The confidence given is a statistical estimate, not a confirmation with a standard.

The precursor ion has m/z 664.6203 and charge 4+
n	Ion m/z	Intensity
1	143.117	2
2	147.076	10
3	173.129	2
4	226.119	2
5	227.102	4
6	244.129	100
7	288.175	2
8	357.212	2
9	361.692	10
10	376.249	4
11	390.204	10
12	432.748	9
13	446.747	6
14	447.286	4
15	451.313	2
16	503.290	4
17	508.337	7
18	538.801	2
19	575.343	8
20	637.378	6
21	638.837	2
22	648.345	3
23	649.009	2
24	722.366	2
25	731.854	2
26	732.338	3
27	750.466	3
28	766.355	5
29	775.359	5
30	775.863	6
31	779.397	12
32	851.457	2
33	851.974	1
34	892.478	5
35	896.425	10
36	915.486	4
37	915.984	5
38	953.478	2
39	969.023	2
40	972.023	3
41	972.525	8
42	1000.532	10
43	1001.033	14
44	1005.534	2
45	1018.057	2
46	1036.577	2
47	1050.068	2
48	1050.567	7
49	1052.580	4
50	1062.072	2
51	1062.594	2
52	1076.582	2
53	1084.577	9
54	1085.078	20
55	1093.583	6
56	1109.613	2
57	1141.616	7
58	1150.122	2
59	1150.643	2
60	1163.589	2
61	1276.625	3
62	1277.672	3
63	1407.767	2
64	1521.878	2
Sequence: [+304.2054]-AAQM[+15.9949]GILALM[+15.9949]VHEQLGVSLLPQ
Confidence: 99%
Modified residues: an iTRAQ 8-plex tag on the N-terminus, oxidation on M4 and oxidation on M10
Theoretical neutral mass: 2654.4442 Da
Mass error: +3.0 ppm
Intensity explained: 60%
Bonds covered: 14 of 21
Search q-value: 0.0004
Residues the ladder does not order: M4-G5, L7-E13
Explained peaks:
- y2, 244.129
- b18-NH3^2+, 1085.078
- b16^2+ 13C, 1001.033
- b5, 779.397
- y1, 147.076
- b16^2+, 1000.532
- b18-H2O^2+, 1084.577
- b3, 575.343
- b19-NH3^2+, 1141.616
- b18^2+, 1093.583
- b6, 892.478
- b14^2+ 13C, 915.984
- b2, 447.286
- b14^2+, 915.486
- b1, 376.249
- y2-NH3, 227.102
- b15^2+, 972.023
- y2-H2O, 226.119
- y3, 357.212
- b17^2+, 1050.068
- b19^2+, 1150.122
- b13^2+, 851.457

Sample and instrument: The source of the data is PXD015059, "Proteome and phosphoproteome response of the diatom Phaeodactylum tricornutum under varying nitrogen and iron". Organism: Phaeodactylum tricornutum. The diatom Phaeodactylum tricornutum was grown under varying iron levels over a diel cycle, or under short-term nitrogen changes with different nitrogen sources. The proteome and phosphoproteome were profiled with iTRAQ labelling to find phosphorylation changes tied to nutrient status. Experimental condition: material: cells. The protease here was trypsin. Data were collected on LTQ Orbitrap Velos.